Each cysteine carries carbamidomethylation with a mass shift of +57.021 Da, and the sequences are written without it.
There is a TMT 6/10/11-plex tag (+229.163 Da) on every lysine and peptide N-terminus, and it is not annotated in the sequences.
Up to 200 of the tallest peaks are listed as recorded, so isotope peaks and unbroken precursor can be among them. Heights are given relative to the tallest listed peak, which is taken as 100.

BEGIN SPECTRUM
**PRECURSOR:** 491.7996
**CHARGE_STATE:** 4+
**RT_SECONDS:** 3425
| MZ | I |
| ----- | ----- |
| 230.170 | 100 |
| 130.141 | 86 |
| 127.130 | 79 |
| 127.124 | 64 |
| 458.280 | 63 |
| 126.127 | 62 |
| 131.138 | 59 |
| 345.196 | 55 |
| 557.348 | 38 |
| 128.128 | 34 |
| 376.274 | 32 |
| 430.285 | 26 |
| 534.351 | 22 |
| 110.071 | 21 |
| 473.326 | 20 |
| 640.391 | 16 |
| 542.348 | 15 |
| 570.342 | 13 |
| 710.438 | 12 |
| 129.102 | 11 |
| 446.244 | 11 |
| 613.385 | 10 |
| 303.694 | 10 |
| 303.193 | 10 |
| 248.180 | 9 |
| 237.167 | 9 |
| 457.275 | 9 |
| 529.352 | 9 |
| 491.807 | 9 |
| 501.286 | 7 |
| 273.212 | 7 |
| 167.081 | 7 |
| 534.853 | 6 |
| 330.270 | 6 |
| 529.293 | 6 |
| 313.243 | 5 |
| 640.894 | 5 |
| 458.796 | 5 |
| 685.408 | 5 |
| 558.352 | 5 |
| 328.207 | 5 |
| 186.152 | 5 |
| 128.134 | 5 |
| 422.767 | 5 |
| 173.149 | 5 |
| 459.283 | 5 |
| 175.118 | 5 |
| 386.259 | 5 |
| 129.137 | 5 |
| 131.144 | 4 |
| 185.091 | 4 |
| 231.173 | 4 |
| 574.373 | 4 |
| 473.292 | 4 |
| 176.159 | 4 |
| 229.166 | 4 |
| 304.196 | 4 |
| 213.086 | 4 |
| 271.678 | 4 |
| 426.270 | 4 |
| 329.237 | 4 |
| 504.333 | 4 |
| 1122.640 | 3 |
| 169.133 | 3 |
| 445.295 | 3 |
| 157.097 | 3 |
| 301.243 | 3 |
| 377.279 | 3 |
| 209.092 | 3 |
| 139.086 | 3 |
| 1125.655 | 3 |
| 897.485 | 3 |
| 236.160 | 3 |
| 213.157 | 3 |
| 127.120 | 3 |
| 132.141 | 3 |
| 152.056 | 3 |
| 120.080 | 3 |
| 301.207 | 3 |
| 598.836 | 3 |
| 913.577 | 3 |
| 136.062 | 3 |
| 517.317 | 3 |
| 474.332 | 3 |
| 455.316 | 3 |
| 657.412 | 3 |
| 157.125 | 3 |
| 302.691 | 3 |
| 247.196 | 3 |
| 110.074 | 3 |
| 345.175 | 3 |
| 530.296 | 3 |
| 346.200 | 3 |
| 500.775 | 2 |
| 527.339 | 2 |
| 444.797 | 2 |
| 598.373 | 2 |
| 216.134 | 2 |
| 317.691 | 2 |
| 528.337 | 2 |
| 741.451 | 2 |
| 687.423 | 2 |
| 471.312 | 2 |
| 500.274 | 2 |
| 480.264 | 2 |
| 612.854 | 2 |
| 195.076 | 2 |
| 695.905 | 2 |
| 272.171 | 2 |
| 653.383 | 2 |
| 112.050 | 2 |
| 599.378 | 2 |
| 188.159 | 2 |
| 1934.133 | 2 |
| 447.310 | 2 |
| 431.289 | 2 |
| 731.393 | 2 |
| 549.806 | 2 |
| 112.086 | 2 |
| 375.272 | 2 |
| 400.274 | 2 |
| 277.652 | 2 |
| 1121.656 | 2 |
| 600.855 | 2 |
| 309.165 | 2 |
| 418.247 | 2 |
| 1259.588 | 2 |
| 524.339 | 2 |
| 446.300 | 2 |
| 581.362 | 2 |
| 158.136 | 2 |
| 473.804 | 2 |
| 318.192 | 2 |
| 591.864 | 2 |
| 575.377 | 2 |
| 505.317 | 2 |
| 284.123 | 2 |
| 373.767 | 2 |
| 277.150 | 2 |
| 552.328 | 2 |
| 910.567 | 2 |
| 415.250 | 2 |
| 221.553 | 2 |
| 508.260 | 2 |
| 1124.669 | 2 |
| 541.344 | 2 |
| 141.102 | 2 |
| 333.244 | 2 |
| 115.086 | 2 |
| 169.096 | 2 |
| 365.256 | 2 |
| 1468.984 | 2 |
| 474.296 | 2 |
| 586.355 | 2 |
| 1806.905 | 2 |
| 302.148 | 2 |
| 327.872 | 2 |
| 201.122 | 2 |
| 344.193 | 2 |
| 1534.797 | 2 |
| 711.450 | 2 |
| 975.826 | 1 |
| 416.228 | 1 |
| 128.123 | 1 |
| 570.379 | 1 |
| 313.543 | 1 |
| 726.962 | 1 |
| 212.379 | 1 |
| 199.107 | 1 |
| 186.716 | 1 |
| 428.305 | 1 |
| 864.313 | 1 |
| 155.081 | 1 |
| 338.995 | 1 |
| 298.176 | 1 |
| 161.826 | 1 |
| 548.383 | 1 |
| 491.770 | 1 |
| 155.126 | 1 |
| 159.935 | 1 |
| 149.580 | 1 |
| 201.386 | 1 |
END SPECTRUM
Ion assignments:
y1+ +K: 376.274
y2+ +P: 473.326
y2++: 237.167
y3+ +S[Dehydrated]: 542.348
y3++: 271.678
y4+ +A: 613.385
y5+ +P: 710.438
y6++ +K: 534.351
y7++ +D: 591.864
y8++ +P: 640.391
b1+ +D: 345.196
b2+ +L: 458.280
b3+ +V: 557.348
b4+ +Q: 685.408
b6+ +PD: 897.485
y2-H2O+: 455.316
y3-H2O+: 524.339
y9-NH3++: 695.905
a2+: 430.285
a3+: 529.352
a4+: 657.412
int. S[Dehydrated]P-CO: 139.086
int. PA-CO: 141.102
int. S[Dehydrated]P: 167.081
int. PA: 169.096
int. PD-CO: 185.091
int. PD: 213.086
int. LV: 213.157
int. DK-CO: 445.295
int. DK: 473.292
int. PDK: 570.342
intact tag: 230.170
reporter ion: 126.127
reporter ion: 127.120
reporter ion: 127.124
reporter ion: 127.130
reporter ion: 128.123
reporter ion: 128.128
reporter ion: 128.134
reporter ion: 129.137
reporter ion: 130.141
reporter ion: 131.138
reporter ion: 131.144
reporter ion M+1: 132.141
intact tag M+1: 231.173
b1+ M+1: 346.200
y1+ M+1: 377.279
a2+ M+1: 431.289
int. DK-CO M+1: 446.300
b2+ M+1: 459.283
int. DK M+1: 474.296
y2+ M+1: 474.332
y6++ M+1: 534.853
b3+ M+1: 558.352
y8++ M+1: 640.894
Rank 1: DLVQPDKPAS[Dehydrated]PK (0.90)
PTMs: dehydration on S10
Intensity explained: 71%
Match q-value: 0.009
Precursor neutral mass: 1963.169 Da
Residues the ladder does not order: none

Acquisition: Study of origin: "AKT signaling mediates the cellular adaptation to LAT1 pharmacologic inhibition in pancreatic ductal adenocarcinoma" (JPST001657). The sample material stems from Homo sapiens. The protease used was trypsin. Acquisition instrument: Q Exactive.